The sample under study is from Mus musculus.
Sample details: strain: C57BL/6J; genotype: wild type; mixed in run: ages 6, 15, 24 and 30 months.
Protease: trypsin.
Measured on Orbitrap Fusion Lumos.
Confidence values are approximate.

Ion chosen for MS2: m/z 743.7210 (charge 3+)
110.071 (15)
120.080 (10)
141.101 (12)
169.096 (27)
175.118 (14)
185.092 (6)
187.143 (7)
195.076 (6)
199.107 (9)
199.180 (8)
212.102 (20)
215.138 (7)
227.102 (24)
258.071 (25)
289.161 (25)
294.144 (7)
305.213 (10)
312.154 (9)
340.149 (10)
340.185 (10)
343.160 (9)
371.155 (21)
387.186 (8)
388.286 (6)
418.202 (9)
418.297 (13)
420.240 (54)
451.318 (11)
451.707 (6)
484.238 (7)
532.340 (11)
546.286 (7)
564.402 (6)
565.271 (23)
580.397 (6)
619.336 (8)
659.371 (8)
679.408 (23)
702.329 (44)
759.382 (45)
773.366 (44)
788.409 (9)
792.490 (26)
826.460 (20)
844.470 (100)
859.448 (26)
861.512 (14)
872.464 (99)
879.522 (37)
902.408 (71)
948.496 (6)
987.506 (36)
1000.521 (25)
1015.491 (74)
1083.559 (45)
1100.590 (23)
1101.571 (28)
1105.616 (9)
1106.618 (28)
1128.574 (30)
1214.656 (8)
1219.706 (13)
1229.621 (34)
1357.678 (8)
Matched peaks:
imm H	110.071
imm F	120.080
y1+	175.118
internal TL-CO	187.143
internal TL	215.138
y2+	289.161
intact tag	305.213
internal LN[Ammonia-loss]E	340.149
y6++	387.186
y3+	418.202
b1+	420.240
y7++	451.707
y4+	565.271
y5+	702.329
b4+	759.382
y6+	773.366
a5+	844.470
b5+	872.464
y7+	902.408
b6+	1000.521
y8+	1015.491
b7-H2O+	1083.559
b7+	1101.571
y9+	1128.574
b8+	1214.656
y10+	1229.621
y11+	1357.678
Rank 1: [TMTpro]-DLN[Ammonia-loss]ELQTLIEAHFENR
ID confidence: medium, 70%
Next best: anything else, very low, 30%
Observed mass: 2228.141 Da